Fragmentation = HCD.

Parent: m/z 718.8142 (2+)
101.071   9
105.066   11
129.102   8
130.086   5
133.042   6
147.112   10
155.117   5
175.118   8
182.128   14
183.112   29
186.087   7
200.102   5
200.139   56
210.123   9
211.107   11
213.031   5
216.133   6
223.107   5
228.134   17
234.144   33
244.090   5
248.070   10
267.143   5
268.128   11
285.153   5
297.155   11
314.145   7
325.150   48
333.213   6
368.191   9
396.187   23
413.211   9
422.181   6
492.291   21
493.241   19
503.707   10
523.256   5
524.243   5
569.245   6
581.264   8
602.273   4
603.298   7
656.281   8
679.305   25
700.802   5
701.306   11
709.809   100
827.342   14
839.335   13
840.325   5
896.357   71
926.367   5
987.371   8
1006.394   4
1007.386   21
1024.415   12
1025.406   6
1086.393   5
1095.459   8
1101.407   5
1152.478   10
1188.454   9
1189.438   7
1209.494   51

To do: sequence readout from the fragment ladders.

From precursor m/z 718.8142 and charge 2+, the neutral mass comes to 1435.614 Da.

Series: y; read from: C-terminus; start: water plus a proton (19.018):
y1 147.112: +128.094 = K
y2 234.144: +87.032 = S
y3 333.213: +99.069 = V
y4 493.241: +160.028 = C(+57.02)
y(n) 679.305: +186.064 = perhaps W, or A + D, or E + G (order unknown)
y(n) 839.335: +160.030 = C(+57.02)
y(n) 896.357: +57.022 = G
y(n) 1024.415: +128.058 = Q
y(n) 1095.459: +71.044 = A
y(n) 1152.478: +57.019 = G
y(n) 1209.494: +57.016 = G
From the last y ion to the intact peptide (MH+): 227.13 = perhaps A + R, or L/I + N, or Q + V (order unknown)

b series (read from the N-terminus; start 1.007, a proton):
b2 228.134: +227.127 = perhaps A + R, or L/I + N, or Q + V (order unknown)
b3 285.153: +57.019 = G
b(n) 413.211: +128.058 = perhaps Q, or A + G (order unknown)

Together the steps give {227.127}GGAQGC[+57.0215]{186.064}C[+57.0215]VSK, with each open stretch written as its mass.

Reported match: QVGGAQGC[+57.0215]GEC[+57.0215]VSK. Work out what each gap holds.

227.127: QV, 227.127 by calculation
186.064: GE, 186.064 by calculation
Total: 1435.618 Da calculated, 1435.614 Da from the precursor.

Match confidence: 0.99
What each peak is: a1 = 101.07; y1-H2O = 129.10; y1-NH3 = 130.09; immonium C(cam) = 133.04; y1 = 147.11; QG internal = 186.09; AQ internal = 200.10; a2 = 200.14; b2-H2O = 210.12; b2-NH3 = 211.11; y2-H2O = 216.13; b2 = 228.13; y2 = 234.14; b3-H2O = 267.14; b3-NH3 = 268.13; b3 = 285.15; GGAQ internal = 314.15; b4-NH3 = 325.15; y3 = 333.21; b5-NH3 = 396.19; b5 = 413.21; y4 = 493.24; y9-H2O++ = 503.71; b6-H2O = 523.26; b6-NH3 = 524.24; b7-NH3 = 581.26; y6 = 679.31; prec-H2O++ = 709.81; y7 = 839.34; y8 = 896.36; b10-H2O = 926.37; y9-NH3 = 1007.39; y9 = 1024.42; y10 = 1095.46; y11 = 1152.48; y12 = 1209.49